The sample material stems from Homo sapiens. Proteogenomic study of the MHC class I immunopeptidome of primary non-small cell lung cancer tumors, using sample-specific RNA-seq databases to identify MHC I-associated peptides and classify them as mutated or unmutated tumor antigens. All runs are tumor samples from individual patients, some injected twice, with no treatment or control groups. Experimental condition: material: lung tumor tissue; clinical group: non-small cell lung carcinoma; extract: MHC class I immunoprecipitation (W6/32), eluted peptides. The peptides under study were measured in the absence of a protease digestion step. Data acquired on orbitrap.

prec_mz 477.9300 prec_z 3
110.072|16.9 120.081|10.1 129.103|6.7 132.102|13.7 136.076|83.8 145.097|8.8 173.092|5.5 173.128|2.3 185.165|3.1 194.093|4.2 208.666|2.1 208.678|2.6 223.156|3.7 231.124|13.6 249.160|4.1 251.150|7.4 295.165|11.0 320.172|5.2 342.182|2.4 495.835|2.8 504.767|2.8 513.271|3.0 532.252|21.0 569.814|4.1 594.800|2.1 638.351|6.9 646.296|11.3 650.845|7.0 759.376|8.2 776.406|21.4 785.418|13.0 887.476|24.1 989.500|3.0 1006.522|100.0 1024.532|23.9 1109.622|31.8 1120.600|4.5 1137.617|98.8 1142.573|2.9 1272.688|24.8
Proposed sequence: RYPDNLKHLYL
Confidence: 0.99
Mods: none
Chemical formula: C67H102N18O17
Error: +0.8 ppm
Matched intensity: 76%
Cleavages seen: 8 of 10
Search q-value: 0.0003
Precursor neutral mass: 1430.768 Da
Order taken from the database: R1-Y2, P3-D4
Fragment ions: [(132.10, "y1 +L"), (295.17, "y2 +Y"), (320.17, "b2 +RY"), (532.25, "b4 +PD"), (646.30, "b5 +N"), (759.38, "b6 +L"), (887.48, "b7 +K"), (1024.53, "b8 +H"), (1137.62, "b9 +L"), (650.85, "b10++ +Y"), (1006.52, "b8-H2O"), (1120.60, "b9-NH3"), (1109.62, "a9"), (223.16, "internal HL-CO"), (251.15, "internal HL"), (110.07, "imm H"), (136.08, "imm Y")]